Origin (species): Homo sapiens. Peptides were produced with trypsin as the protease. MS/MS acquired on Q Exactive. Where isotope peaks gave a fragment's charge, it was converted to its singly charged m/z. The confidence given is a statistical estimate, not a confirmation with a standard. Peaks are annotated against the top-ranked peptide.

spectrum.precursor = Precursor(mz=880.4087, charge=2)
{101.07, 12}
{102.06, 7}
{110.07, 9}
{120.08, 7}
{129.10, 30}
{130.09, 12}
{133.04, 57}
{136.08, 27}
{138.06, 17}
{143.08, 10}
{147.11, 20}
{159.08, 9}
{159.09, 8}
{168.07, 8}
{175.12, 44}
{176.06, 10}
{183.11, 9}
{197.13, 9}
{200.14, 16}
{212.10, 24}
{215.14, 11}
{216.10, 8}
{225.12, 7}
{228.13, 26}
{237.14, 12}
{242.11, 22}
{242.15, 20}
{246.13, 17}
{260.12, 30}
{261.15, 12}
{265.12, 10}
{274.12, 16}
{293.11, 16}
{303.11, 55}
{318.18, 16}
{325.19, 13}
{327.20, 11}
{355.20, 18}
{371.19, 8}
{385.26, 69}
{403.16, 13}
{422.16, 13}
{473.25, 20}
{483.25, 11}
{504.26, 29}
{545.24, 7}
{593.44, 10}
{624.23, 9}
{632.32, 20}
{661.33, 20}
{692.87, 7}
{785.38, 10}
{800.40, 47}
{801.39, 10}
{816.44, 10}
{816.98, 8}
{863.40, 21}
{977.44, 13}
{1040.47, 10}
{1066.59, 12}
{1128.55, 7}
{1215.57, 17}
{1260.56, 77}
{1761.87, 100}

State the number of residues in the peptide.
Number of residues: 17.

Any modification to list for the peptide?
Yes. Modification list: carbamidomethylation on C3.

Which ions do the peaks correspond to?
147.11: y1; 318.18: y3; 504.26: y4; 632.32: y6; 800.40: y8; 1128.55: y11; 1215.57: y12; 143.08: b2; 303.11: b3; 545.24: b5; 129.10: y1-H2O; 130.09: y1-NH3; 1040.47: y10-NH3; 403.16: int(C(cam)LE); 101.07: imm. Q; 102.06: imm. E; 133.04: imm. C(cam); 159.09: imm. W

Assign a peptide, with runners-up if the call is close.
AAC(cam)LESAQEPAGAWGNK
Certainty: very strong, 99%

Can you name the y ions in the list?
y1, y3, y4, y6, y8, y11 and y12.

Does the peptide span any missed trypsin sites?
Missed sites: 0.

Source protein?
Vigilin (HDLBP, Q00341), residues 51 to 67.

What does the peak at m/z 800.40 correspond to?
Identity of m/z 800.40: y8 - the last 8 residues (PAGAWGNK), charge 1+.